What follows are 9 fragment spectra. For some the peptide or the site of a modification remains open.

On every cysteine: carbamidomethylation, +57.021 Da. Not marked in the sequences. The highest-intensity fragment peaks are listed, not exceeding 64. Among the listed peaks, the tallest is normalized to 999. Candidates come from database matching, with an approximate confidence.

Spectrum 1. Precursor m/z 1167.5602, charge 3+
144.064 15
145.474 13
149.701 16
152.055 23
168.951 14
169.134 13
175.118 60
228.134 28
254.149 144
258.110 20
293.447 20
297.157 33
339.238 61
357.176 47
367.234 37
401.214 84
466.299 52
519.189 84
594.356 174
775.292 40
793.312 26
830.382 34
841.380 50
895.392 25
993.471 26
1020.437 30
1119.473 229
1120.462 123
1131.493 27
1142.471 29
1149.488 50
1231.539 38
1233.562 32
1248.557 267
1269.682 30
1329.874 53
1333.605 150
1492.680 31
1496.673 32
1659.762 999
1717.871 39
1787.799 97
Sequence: ECVGFEAVQEVPVGLVQPASATLYDYYNPER (confidence 90%)
Elemental formula: C157H234N38O51S | Mass error: -0.5 ppm | Explained intensity: 78% | Backbone bonds with an ion: 11 of 30 | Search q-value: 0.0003 | Observed mass: 3499.659 Da
Annotation: 175.118 y(1) | 401.214 y(3) | 841.380 y(6) | 1119.473 y(8) | 1333.605 y(10) | 1659.762 y(14) | 830.382 y(14)++ | 1787.799 y(15) | 793.312 b(7) | 1020.437 b(9) | 1149.488 b(10) | 1248.557 b(11) | 1231.539 b(11)-NH3 | 228.134 int. VQ | 254.149 int. PVG | 258.110 int. QE | 297.157 int. QPA | 357.176 int. VQE | 367.234 int. PVGL | 466.299 int. PVGLV | 594.356 int. PVGLVQ

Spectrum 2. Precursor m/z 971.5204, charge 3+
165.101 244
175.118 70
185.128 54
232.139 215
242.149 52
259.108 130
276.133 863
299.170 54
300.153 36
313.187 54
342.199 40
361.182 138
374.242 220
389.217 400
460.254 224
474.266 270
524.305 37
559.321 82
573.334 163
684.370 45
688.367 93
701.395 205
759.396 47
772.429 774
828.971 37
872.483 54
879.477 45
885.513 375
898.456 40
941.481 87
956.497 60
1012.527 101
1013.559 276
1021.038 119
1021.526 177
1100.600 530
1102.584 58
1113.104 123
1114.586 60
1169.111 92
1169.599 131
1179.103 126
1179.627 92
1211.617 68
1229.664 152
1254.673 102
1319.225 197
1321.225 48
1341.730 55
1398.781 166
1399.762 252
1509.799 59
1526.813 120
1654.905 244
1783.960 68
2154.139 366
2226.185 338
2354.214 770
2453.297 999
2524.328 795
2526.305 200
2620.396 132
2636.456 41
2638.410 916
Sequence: FQLAVEALEQEKQGLQSQIAQVLEGR (confidence 99%)
Elemental formula: C127H210N36O42 | Mass error: -0.3 ppm | Explained intensity: 75% | Backbone bonds with an ion: 22 of 25 | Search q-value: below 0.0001 | Observed mass: 2911.539 Da
Annotation: 175.118 y(1) | 232.139 y(2) | 361.182 y(3) | 474.266 y(4) | 573.334 y(5) | 701.395 y(6) | 772.429 y(7) | 885.513 y(8) | 1013.559 y(9) | 1100.600 y(10) | 1341.730 y(12) | 1398.781 y(13) | 1526.813 y(14) | 1654.905 y(15) | 1783.960 y(16) | 1021.038 y(18)++ | 2154.139 y(19) | 1113.104 y(20)++ | 2354.214 y(21) | 2453.297 y(22) | 2524.328 y(23) | 1319.225 y(24)++ | 276.133 b(2) | 389.217 b(3) | 460.254 b(4) | 559.321 b(5) | 688.367 b(6) | 759.396 b(7) | 872.483 b(8) | 684.370 y(6)-NH3 | 342.199 y(6)-H2O++ | 1211.617 y(11)-NH3 | 1509.799 y(14)-NH3 | 1012.527 y(18)-NH3++ | 1169.111 y(21)-NH3++ | 2620.396 y(24)-NH3 | 259.108 b(2)-NH3 | 898.456 b(16)-NH3++ | 941.481 b(17)-H2O++ | 185.128 int. LA | 242.149 int. QL | 299.170 int. QGL | 300.153 int. AVE | 313.187 int. QLA

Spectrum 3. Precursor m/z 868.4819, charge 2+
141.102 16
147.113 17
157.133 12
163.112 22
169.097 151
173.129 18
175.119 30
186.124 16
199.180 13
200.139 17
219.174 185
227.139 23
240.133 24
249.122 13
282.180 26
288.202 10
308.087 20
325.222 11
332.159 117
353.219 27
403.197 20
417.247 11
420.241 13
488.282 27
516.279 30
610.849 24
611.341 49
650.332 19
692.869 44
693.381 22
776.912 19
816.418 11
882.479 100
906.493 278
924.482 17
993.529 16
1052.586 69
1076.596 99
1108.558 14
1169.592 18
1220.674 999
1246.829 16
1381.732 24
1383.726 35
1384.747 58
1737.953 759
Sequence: LAPAYPAGLGAFGVYLR (confidence 90%)
Elemental formula: C84H126N20O20 | Mass error: +2.0 ppm | Explained intensity: 43% | Backbone bonds with an ion: 7 of 16 | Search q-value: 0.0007 | Observed mass: 1734.949 Da
Annotation: 175.119 y(1) | 288.202 y(2) | 882.479 y(8) | 1052.586 y(10) | 1220.674 y(12) | 1383.726 y(13) | 282.180 b(3) | 353.219 b(4) | 516.279 b(5) | 157.133 a(2) | 325.222 a(4) | 488.282 a(5) | 240.133 int. APA | 332.159 int. PAY | 403.197 int. APAY

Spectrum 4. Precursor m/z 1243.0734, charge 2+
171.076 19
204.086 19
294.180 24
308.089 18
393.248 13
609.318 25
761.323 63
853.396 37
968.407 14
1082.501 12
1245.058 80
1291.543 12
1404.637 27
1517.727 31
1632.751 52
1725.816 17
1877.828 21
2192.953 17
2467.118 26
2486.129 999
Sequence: SSRPSMDSEGGSLLLDEDSEVFK (confidence 90%)
Elemental formula: C103H165N27O42S | Mass error: -0.1 ppm | Explained intensity: 20% | Backbone bonds with an ion: 8 of 22 | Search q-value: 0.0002 | Observed mass: 2484.132 Da
Annotation: 294.180 y(2) | 393.248 y(3) | 609.318 y(5) | 853.396 y(7) | 968.407 y(8) | 761.323 b(7) | 1291.543 b(13) | 1404.637 b(14) | 1517.727 b(15) | 1632.751 b(16)

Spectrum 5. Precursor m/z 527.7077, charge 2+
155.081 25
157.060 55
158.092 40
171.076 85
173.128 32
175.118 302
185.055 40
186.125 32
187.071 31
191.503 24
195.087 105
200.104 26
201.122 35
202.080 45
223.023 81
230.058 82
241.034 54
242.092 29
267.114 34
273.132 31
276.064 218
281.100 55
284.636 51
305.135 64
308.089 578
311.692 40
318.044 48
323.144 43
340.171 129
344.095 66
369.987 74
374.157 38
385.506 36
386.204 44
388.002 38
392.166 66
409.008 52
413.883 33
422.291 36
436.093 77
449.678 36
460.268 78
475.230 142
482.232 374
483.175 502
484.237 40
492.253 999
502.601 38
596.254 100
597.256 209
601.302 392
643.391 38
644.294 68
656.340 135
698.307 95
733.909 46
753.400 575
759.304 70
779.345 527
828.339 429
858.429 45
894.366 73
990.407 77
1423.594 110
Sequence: CDPCSPYR (confidence 90%)
Elemental formula: C42H63N13O15S2 | Mass error: +0.0 ppm | Explained intensity: 14% | Backbone bonds with an ion: 3 of 7 | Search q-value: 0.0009 | Observed mass: 1053.401 Da
Annotation: 175.118 y(1) | 779.345 y(6) | 894.366 y(7) | 276.064 b(2) | 158.092 y(1)-NH3

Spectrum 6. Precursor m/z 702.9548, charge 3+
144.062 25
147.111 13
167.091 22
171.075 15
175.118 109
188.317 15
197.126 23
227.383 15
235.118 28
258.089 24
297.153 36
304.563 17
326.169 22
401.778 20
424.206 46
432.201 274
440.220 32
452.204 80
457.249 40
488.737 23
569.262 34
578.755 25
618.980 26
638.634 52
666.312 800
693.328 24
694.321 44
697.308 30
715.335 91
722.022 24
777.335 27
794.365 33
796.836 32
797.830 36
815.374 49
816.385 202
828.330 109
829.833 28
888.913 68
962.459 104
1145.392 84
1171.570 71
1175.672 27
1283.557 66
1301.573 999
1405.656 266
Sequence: AWGHPCEM[Oxidation]CPAQPHPCR (confidence 90%)
Elemental formula: C87H127N29O25S4 | Mass error: -0.7 ppm | Explained intensity: 41% | Backbone bonds with an ion: 7 of 16 | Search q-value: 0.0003 | Observed mass: 2105.843 Da
Annotation: 175.118 y(1) | 432.201 y(3) | 569.262 y(4) | 666.312 y(5) | 794.365 y(6) | 962.459 y(8) | 828.330 y(13)++ | 452.204 b(4) | 1145.392 b(9) | 777.335 y(6)-NH3 | 424.206 a(4) | 297.153 int. PAQ

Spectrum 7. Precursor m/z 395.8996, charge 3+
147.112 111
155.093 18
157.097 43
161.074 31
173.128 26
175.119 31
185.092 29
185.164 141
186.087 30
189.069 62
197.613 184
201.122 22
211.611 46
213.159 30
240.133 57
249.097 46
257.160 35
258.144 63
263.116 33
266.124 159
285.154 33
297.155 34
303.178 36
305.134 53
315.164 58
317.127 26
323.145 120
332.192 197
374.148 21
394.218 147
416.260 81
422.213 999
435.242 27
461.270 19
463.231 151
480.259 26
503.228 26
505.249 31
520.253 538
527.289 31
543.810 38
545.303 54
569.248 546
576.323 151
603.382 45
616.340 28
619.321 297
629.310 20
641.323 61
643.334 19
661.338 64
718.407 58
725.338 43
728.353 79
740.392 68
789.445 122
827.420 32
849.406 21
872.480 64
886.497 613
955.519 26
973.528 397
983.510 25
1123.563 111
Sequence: VLSTDILTAPR (confidence 75%)
Observed mass: 1184.677 Da
Annotation: 175.119 y(1) | 886.497 y(8) | 973.528 y(9) | 543.810 y(10)++ | 213.159 b(2) | 435.242 y(8)-NH3++ | 955.519 y(9)-H2O | 185.164 a(2)

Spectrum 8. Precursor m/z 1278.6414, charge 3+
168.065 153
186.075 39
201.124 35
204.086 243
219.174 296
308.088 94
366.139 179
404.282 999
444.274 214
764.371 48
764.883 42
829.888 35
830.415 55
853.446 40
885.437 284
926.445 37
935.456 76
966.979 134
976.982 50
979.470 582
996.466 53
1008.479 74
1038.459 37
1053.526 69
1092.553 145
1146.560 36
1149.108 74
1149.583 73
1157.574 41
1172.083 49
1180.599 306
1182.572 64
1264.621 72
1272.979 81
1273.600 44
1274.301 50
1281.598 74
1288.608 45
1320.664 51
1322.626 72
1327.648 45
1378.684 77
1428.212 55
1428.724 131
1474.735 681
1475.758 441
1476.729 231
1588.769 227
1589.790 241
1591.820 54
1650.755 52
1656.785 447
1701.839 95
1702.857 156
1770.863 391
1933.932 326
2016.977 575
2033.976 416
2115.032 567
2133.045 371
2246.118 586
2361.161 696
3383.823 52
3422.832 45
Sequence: LGTIRPSSSVM[Oxidation]NMHEIYTVLNPGEVLPTAFEASEK (confidence 60%) or LGTIRPSSSVMNM[Oxidation]HEIYTVLNPGEVLPTAFEASEK (confidence 30%)
Too few site-determining ions to place the modification firmly.
Observed mass: 3832.902 Da
Annotation for the leading candidate: 979.470 y(9) | 1092.553 y(10) | 1320.664 y(12) | 1474.735 y(14) | 1588.769 y(15) | 1701.839 y(16) | 764.371 b(14)++ | 1656.785 b(15) | 885.437 b(16)++ | 966.979 b(17)++ | 2033.976 b(18) | 2133.045 b(19) | 2246.118 b(20) | 1180.599 b(21)++ | 1428.212 b(26)++ | 1476.729 b(27)++ | 2016.977 b(18)-NH3 | 1008.479 b(18)-H2O++ | 2115.032 b(19)-H2O | 1172.083 b(21)-NH3++ | 1770.863 b(33)-H2O++ | 1272.979 prec-NH3+++ | 201.124 int. TV | 1428.724 b(26)++ 13C | 1702.857 y(16) 13C

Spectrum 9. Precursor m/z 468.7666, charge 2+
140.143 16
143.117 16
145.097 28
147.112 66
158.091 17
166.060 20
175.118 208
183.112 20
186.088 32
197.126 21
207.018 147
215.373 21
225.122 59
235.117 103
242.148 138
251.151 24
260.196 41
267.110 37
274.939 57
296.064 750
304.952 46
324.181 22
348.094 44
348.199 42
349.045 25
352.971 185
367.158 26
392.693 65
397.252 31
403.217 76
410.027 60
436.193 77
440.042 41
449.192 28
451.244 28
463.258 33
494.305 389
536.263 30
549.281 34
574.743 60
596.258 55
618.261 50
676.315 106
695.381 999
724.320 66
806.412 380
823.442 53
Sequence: LQSNPHLK (confidence 99%)
Elemental formula: C41H69N13O12 | Mass error: -0.2 ppm | Explained intensity: 51% | Backbone bonds with an ion: 6 of 7 | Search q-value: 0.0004 | Observed mass: 935.519 Da
Annotation: 147.112 y(1) | 260.196 y(2) | 397.252 y(3) | 494.305 y(4) | 695.381 y(6) | 823.442 y(7) | 242.148 b(2) | 806.412 y(7)-NH3 | 403.217 y(7)-H2O++ | 225.122 b(2)-NH3 | 235.117 int. PH | 251.151 int. HL | 348.199 int. PHL | 436.193 int. SNPH

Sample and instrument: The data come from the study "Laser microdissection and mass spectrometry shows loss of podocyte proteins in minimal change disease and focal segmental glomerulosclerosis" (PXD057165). Derived from Homo sapiens. For digestion, trypsin was used. For these measurements the instrument was Q Exactive.